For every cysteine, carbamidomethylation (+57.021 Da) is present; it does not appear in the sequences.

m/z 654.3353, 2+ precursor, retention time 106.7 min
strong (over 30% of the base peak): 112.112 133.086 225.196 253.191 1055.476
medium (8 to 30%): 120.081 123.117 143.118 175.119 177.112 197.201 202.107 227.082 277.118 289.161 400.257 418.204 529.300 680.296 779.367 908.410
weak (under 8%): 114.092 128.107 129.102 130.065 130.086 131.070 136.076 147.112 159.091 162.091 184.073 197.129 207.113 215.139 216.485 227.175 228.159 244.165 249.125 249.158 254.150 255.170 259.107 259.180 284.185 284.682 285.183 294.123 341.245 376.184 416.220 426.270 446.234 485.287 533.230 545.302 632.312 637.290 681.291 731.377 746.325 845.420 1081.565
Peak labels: a1 112.112, Imm-F 120.081, y1 175.119, a2 225.196, FE-CO internal 249.125, b2 253.191, FE-H2O internal 259.107, FE internal 277.118, y2 289.161, FEV internal 376.184, b3 400.257, y3 418.204, b4 529.300, y4 533.230, y5 680.296, y6 779.367, y7 908.410, y8 1055.476
ID: (+26)-ILFEVFDENR [likely, 70%] / (+26)-LLFEVFDENR [long shot, 10%] / something unlisted [long shot, 20%]
The sequence fits with Ile and with Leu.

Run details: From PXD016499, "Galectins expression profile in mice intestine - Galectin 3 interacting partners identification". The sample was obtained from Mus musculus. The sample: strain: C57BL/6; material: jejunum enterocytes. Proteolytic enzyme: trypsin. Acquired with HCD fragmentation.